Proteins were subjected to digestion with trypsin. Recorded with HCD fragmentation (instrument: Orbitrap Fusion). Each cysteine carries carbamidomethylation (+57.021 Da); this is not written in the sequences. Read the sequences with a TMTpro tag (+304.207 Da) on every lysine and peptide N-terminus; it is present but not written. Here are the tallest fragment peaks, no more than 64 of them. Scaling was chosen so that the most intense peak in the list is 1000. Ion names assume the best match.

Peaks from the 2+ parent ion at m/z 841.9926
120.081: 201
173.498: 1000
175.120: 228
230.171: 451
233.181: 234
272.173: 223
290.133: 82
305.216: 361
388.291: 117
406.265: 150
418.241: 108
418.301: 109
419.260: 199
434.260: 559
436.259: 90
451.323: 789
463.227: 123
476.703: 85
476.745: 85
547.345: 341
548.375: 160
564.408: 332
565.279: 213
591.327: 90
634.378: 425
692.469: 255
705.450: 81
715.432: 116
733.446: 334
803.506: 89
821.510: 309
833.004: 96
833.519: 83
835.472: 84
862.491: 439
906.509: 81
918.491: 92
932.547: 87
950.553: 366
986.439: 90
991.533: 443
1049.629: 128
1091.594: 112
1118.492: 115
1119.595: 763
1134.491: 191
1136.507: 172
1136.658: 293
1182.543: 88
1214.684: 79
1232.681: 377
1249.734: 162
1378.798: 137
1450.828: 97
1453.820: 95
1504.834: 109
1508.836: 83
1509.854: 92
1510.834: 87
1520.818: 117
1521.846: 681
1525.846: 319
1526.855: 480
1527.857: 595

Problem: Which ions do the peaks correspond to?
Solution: 451.323 y1 +K, 564.408 y2 +I, 692.469 y3 +Q, 821.510 y4 +E, 950.553 y5 +E, 1049.629 y6 +V, 1136.658 y7 +S, 1249.734 y8 +L, 434.260 b1 +E, 547.345 b2 +L, 634.378 b3 +S, 733.446 b4 +V, 862.491 b5 +E, 991.533 b6 +E, 1119.595 b7 +Q, 1232.681 b8 +I, 803.506 y4-H2O, 932.547 y5-H2O, 715.432 b4-H2O, 406.265 a1, 705.450 a4, 1091.594 a7, 305.216 cleaved tag

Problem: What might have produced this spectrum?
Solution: ELSVEEQIK [very strong, 99%]

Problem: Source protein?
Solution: LIM domain and actin-binding protein 1 (Lima1, Q9ERG0), residues 733 to 741.

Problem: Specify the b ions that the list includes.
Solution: b1, b2, b3, b4, b5, b6, b7 and b8.

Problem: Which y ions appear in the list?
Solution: y1, y2, y3, y4, y5, y6, y7 and y8.